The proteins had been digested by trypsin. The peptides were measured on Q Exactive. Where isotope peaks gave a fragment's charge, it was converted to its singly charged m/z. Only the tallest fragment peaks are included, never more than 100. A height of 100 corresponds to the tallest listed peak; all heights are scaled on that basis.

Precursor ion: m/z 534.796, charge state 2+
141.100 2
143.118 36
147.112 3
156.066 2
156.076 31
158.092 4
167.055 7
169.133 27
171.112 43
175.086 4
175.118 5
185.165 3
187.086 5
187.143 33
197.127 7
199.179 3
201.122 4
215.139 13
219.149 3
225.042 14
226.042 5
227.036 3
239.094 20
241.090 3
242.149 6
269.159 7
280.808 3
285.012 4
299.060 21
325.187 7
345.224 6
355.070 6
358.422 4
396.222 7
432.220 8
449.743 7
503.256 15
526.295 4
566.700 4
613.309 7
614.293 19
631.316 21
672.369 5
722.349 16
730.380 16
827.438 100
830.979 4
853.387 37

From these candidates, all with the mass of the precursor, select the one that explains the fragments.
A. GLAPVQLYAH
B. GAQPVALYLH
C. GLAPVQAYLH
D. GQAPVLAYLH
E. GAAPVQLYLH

C; GLAPVQAYLH. Match counts for b and y ions: 8 for A, 3 for B, 10 for C, 4 for D and 4 for E.

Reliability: almost certain
Fragment assignments:
m/z 156.076: y1
m/z 269.159: y2
m/z 432.220: y3
m/z 503.256: y4
m/z 631.316: y5
m/z 730.380: y6
m/z 827.438: y7
m/z 449.743: y8^2+
m/z 171.112: b2
m/z 242.149: b3
m/z 614.293: y5-NH3
m/z 143.118: a2
m/z 169.133: int PV-CO
m/z 197.127: int PV
m/z 325.187: int PVQ
m/z 396.222: int APVQ
m/z 672.369: int PVQAYL